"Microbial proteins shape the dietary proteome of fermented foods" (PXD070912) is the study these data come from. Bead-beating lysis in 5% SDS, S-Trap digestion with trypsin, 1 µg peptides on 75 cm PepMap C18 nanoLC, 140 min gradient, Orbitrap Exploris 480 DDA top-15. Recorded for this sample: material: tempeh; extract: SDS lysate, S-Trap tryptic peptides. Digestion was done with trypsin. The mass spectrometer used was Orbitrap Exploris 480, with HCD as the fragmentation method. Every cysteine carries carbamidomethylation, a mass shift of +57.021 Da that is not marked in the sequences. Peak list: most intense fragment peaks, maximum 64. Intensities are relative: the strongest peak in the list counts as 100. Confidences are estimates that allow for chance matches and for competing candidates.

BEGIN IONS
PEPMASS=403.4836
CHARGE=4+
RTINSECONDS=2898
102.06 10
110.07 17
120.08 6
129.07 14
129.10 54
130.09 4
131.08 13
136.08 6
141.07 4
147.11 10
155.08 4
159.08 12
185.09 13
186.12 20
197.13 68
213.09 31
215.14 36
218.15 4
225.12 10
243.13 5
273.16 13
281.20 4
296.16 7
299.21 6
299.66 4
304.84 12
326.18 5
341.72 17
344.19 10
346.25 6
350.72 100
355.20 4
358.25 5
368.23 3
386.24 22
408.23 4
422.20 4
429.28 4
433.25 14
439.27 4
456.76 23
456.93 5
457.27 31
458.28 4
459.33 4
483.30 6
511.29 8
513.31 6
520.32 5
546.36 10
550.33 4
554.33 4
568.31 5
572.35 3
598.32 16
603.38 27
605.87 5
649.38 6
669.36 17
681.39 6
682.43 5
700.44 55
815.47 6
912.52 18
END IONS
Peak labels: 147.11 is y1 +K, 218.15 is y2 +A, 346.25 is y3 +K, 459.33 is y4 +L, 546.36 is y5 +S, 603.38 is y6 +G, 700.44 is y7 +P, 350.72 is y7 2+, 815.47 is y8 +D, 408.23 is y8 2+, 912.52 is y9 +P, 456.76 is y9 2+, 304.84 is y9 3+, 513.31 is y10 2+ +I, 605.87 is y12 2+ +GK, 649.38 is y13 2+ +S, 433.25 is y13 3+, 456.93 is y14 3+ +A, 243.13 is b2 +EI, 129.10 is y1-H2O, 130.09 is y1-NH3, 682.43 is y7-H2O, 341.72 is y7-H2O 2+, 225.12 is b2-H2O, 296.16 is b3-H2O, 568.31 is b6-H2O, 681.39 is b7-H2O, 102.06 is a1, 215.14 is a2, 131.08 is internal AS-CO, 141.07 is internal AS-H2O, 155.08 is internal PG, 159.08 is internal AS, 185.09 is internal PD-CO, 186.12 is internal GK, 213.09 is internal PD, 273.16 is internal SGK, 299.21 is internal GKI, 344.19 is internal ASGK, 355.20 is internal PGSL, 386.24 is internal SGKI, 483.30 is internal PGSLK, 554.33 is internal PGSLKA
Best match: EIASGKIPDPGSLKAK [near certain]
Chemical formula: C71H123N19O23
Theoretical neutral mass: 1609.9039 Da
Precursor error: +0.9 ppm
Share of listed intensity explained: 73%
Measured neutral mass: 1609.905 Da